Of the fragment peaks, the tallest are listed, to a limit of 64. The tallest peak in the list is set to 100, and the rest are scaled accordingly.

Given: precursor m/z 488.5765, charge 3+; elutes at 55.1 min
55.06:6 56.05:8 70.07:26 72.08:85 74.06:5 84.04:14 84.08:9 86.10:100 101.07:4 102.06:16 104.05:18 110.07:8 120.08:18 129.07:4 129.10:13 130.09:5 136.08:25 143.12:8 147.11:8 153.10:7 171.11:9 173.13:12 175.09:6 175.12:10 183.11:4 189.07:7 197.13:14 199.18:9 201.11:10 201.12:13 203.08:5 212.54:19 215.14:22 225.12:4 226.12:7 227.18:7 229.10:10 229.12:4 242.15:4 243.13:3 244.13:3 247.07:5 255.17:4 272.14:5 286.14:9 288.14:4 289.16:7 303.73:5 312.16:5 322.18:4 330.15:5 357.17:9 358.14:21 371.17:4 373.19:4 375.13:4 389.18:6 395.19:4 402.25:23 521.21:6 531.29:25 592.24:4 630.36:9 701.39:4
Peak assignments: 175.12: y1; 289.16: y2; 402.25: y3; 531.29: y4; 630.36: y5; 701.39: y6; 243.13: b2; 272.14: y2-NH3; 225.12: b2-H2O; 322.18: b3-H2O; 102.06: a1; 215.14: a2; 143.12: AV-CO internal; 171.11: AV internal; 201.12: VE-CO internal; 229.12: VE internal; 358.14: PME internal; 521.21: PMEY internal; 592.24: PMEYA internal; 70.07: Imm-P; 72.08: Imm-V; 84.04: Imm-E-H2O; 86.10: Imm-L/I; 104.05: Imm-M; 136.08: Imm-Y
Best candidate: ELPMEYAVELNR
Match confidence: almost certain
Mods: none
Elemental formula: C64H102N16O21S
Theoretical neutral mass: 1462.7126 Da
Precursor error: -3.4 ppm
Backbone bonds with an ion: 7 of 11
Precursor neutral mass: 1462.708 Da

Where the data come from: Origin (species): Fructobacillus tropaeoli. Sample conditions: strain: CRL 2034; material: cell-free extract; medium: MRSf; time: 24 h growth; extract: size-exclusion chromatography selenium peak fraction, trypsin digest. Proteins were cut into peptides with trypsin. Instrument: Q Exactive HF, HCD.